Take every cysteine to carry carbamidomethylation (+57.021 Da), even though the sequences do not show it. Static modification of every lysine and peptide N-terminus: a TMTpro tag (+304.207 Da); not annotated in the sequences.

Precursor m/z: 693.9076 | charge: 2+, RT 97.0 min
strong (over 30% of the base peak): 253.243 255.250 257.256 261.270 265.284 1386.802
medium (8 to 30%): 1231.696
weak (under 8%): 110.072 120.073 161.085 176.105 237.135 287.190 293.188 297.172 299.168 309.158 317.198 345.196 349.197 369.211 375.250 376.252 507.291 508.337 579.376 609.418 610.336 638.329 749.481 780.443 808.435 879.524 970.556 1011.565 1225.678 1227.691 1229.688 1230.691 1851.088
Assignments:
m/z 508.337: y2+ +GK
m/z 579.376: y3+ +A
m/z 749.481: y5+ +GL
m/z 1011.565: y7+ +MM
m/z 376.252: b1+ +A
m/z 507.291: b2+ +M
m/z 638.329: b3+ +M
m/z 808.435: b5+ +GL
m/z 610.336: a3+
m/z 780.443: a5+
m/z 1386.802: precursor+
Top candidate: AMMGLAGK
Chance of being right: 0.90
Could also be: none close
Modifications: only the fixed ones
Monoisotopic mass: 1385.8020 Da
Precursor mass error: -1.0 ppm
Matched intensity: 15%
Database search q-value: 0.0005

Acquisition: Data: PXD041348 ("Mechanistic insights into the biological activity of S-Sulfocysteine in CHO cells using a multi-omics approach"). Species: Cricetulus griseus. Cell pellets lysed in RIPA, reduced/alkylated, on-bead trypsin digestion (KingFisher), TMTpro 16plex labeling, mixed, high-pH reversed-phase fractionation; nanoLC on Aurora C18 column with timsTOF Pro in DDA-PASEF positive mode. Experimental condition: run type: fraction series; strain: CHO-K1 GS; material: cells; extract: tryptic peptides, high pH reversed-phase fraction; fraction: fraction 4. Digested with trypsin. Measured on timsTOF Pro.